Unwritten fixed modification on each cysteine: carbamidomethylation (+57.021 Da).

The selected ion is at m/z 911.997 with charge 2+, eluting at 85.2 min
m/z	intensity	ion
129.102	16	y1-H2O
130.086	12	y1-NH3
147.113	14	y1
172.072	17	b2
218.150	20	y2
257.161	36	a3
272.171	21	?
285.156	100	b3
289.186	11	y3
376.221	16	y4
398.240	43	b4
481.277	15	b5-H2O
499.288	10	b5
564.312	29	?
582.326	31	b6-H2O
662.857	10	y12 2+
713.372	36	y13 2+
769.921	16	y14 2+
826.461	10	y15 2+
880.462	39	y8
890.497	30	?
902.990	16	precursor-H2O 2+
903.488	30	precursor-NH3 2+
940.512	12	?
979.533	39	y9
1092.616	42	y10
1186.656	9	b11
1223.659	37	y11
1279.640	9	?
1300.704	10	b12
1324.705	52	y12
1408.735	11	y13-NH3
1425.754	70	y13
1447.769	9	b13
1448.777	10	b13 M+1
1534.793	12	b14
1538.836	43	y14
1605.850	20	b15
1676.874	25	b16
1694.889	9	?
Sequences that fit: {"[Carbamyl]-GAILTTMLVSRNFSAAK": "firm, 99%"}
PTMs: carbamylation on the N-terminus | Molecular formula: C79H135N23O24S | Calculated monoisotopic mass: 1821.9771 Da | Explained intensity: 89% | Taxon: Homo sapiens | Neutral mass: 1821.979 Da | Stretches of unproven order: G1-A2, S10-R11

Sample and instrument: The biological source of the sample is Homo sapiens. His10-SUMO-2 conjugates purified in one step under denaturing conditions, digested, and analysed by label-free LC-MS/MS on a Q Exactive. Experimental condition: strain: U2OS; treatment: hydroxyurea; time: 24 h; extract: His10-SUMO-2 conjugate purification (denaturing). The digest was prepared with trypsin. Fragmentation was done with HCD.